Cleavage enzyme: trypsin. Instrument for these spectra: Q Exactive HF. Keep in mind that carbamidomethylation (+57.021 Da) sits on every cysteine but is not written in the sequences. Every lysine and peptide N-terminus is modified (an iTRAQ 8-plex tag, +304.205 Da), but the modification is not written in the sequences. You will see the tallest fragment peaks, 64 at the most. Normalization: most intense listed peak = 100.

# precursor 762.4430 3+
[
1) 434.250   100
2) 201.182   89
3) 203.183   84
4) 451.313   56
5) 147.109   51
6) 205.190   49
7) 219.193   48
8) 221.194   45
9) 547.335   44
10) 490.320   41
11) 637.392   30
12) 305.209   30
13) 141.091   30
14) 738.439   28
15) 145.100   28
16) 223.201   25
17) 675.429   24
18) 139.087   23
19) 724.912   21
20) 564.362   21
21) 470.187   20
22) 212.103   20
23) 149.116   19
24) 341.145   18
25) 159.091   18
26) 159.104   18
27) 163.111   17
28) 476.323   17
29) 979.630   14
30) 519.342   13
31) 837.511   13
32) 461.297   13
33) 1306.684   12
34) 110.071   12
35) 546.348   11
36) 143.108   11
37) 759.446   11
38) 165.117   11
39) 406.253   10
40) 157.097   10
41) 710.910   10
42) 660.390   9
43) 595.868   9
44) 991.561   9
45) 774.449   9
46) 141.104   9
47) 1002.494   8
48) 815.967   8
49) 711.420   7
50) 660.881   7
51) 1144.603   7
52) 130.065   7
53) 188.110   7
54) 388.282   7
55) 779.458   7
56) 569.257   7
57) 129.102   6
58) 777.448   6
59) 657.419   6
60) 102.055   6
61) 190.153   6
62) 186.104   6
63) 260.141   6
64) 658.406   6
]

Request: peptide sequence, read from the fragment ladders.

Precursor record: m/z 762.4430 | charge 3+ | neutral mass 2284.307 Da.

y series, reading in from the C-terminus, initial value water plus a proton (19.018):
y1 451.313: +432.295 = K(+304.21)
y2 637.392: +186.079 = W
y3 738.439: +101.047 = T
y4 837.511: +99.072 = V
y(n) 1306.684: +469.173 = residues not identified by this step
From the final y ion to the full peptide (MH+): 978.63 = residues not identified by this step

From a start of one proton (1.007), the b ions read from the N-terminal end:
b1 434.250: +433.243 = E with the terminal +304.21
b2 547.335: +113.085 = L/I
b3 979.630: +432.295 = K(+304.21)

Sequence with mass gaps: ELK[469.173]VTWK. Read L as L or I.

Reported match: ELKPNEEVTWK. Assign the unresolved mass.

469.173 = PNEE (calculated 469.181)
Its calculated mass is 2284.320 Da, and the precursor gives 2284.307.

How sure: 0.99
Identified fragments: 102.055 [Imm-E], 159.091 [Imm-W], 305.209 [whole tag], 341.145 [PNE internal], 406.253 [a1], 434.250 [b1], 451.313 [y1], 470.187 [PNEE internal], 490.320 [b3(2+)], 519.342 [a2], 547.335 [b2], 595.868 [b5(2+)], 637.392 [y2], 660.390 [b6(2+)], 724.912 [b7(2+)], 738.439 [y3], 774.449 [b8(2+)], 815.967 [b9-H2O(2+)], 837.511 [y4], 979.630 [b3], 1306.684 [y8]